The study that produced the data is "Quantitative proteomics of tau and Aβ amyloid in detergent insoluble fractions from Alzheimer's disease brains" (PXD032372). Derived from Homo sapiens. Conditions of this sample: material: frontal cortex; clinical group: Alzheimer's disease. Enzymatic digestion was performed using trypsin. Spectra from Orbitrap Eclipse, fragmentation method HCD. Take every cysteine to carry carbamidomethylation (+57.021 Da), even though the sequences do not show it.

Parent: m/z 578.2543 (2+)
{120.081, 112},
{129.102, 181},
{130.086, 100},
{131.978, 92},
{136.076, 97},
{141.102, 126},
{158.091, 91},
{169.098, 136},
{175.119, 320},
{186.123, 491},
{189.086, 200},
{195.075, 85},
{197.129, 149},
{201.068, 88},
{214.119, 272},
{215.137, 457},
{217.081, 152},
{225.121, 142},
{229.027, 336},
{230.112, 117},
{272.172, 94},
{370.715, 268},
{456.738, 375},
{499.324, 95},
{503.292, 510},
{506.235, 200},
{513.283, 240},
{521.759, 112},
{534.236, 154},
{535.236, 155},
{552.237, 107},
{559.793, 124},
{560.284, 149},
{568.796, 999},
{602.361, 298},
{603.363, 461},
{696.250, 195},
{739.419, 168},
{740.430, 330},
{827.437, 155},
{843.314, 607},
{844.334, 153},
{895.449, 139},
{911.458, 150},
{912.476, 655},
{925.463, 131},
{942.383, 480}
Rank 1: NVVFNCSCR
Assignment confidence: high, 98%
Modified residues: only the fixed ones
Elemental formula: C46H74N16O15S2
Error: -1.8 ppm
Cleavages seen: 4 of 8
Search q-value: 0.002
Protein match: Signal-induced proliferation-associated 1-like protein 2 (SIPA1L2, Q9P2F8)
Residues: 890-898
Species: Homo sapiens
Peaks accounted for: y1+ +R at 175.119, y5+ at 696.250, y6+ +F at 843.314, y7+ +V at 942.383, b2+ +NV at 214.119, y1-NH3+ at 158.091, a2+ at 186.123, imm. F at 120.081
Apparently also in the isolation window: ELGDHVTNLR, 2+, precursor 577.30. Ions: y4+ at 503.292, b5+ at 552.237, y5+ at 602.361, y6+ at 739.419, y8+ at 911.458